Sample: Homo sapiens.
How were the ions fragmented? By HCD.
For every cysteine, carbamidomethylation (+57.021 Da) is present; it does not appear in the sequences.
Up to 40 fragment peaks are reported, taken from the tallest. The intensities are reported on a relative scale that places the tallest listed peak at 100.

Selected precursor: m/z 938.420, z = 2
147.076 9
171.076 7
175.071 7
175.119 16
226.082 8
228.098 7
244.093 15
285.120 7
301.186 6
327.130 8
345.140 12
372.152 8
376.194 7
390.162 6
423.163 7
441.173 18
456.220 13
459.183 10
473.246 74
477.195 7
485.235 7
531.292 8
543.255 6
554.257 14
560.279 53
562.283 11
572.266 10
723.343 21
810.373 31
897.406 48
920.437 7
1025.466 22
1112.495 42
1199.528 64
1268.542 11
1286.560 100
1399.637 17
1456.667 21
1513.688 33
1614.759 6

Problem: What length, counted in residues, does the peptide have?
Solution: Residue count: 19.

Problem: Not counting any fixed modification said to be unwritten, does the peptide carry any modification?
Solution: No.

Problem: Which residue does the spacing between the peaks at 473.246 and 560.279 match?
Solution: The interval measures 87.033 and matches serine (S), residue mass 87.032.

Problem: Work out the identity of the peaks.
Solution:
m/z 147.076: a2
m/z 175.071: b2
m/z 175.119: y1
m/z 244.093: b3-H2O
m/z 345.140: b4-H2O
m/z 376.194: y3
m/z 390.162: internal-SSSQ
m/z 456.220: y4-NH3
m/z 459.183: b6-H2O
m/z 473.246: y4
m/z 477.195: b6
m/z 543.255: y5-NH3
m/z 560.279: y5
m/z 572.266: b7-H2O
m/z 723.343: y6
m/z 810.373: y7
m/z 897.406: y8
m/z 1025.466: y9
m/z 1112.495: y10
m/z 1199.528: y11
m/z 1268.542: y12-H2O
m/z 1286.560: y12
m/z 1399.637: y13
m/z 1456.667: y14
m/z 1513.688: y15

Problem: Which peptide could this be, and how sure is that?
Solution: SSSTGGLSSSQSSYSPSNR, probability 99%

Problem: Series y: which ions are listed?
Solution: y1, y3, y4, y5, y6, y7, y8, y9, y10, y11, y12, y13, y14 and y15.

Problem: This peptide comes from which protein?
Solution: E3 ubiquitin-protein ligase KCMF1 (KCMF1, Q9P0J7), residues 175 to 193.

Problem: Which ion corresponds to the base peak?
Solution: The m/z 1286.560 peak is y12, meaning the last 12 residues (SSSQSSYSPSNR), charge 1+.